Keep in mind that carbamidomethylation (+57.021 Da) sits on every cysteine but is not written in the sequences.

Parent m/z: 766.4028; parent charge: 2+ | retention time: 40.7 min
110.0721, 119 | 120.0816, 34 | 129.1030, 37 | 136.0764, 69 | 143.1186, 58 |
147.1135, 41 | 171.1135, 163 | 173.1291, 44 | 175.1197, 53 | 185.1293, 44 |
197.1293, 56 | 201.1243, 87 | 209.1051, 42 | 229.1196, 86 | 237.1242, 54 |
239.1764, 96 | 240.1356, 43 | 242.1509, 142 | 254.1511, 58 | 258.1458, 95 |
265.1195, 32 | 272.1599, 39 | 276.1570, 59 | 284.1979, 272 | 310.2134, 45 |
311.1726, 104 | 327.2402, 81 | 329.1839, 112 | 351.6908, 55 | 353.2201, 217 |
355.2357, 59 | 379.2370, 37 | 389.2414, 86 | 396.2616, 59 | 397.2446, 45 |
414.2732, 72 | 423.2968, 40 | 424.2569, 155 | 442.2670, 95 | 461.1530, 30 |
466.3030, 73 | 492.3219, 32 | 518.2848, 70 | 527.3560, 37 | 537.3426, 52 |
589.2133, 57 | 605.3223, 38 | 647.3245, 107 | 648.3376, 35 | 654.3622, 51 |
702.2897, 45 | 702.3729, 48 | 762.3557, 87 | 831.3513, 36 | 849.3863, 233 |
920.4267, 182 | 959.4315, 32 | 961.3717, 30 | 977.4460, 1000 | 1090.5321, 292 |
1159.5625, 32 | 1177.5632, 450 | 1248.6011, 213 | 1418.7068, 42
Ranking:
1) IGLASLGASDEEIEK (high, 99%)
Theoretical neutral mass: 1530.7777 Da
Precursor mass error: +8.7 ppm
Protein: Tyrosine 3-monooxygenase (TH, P07101)
Position in protein: 382-396
Organism: Homo sapiens
Observed mass: 1530.791 Da
Residues the ladder does not order: none
Peak assignments: 129.1030: y1-H2O+; 143.1186: a2+; 147.1135: y1+; 171.1135: b2+; 173.1291: internal SL-CO; 185.1293: internal LA; 201.1243: internal SL; 242.1509: internal GLA; 254.1511: internal LAS-H2O; 258.1458: y2-H2O+; 272.1599: internal LAS; 276.1570: y2+; 284.1979: b3+; 327.2402: a4+; 329.1839: internal GLAS; 355.2357: b4+; 389.2414: y3+; 414.2732: a5+; 424.2569: b5-H2O+; 442.2670: b5+; 461.1530: internal SDEE; 518.2848: y4+; 537.3426: b6-H2O+; 647.3245: y5+; 762.3557: y6+; 849.3863: y7+; 920.4267: y8+; 959.4315: y9-H2O+; 977.4460: y9+; 1090.5321: y10+; 1159.5625: y11-H2O+; 1177.5632: y11+; 1248.6011: y12+; 1418.7068: y14+

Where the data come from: The sample comes from Homo sapiens. The peptide ions were fragmented by HCD.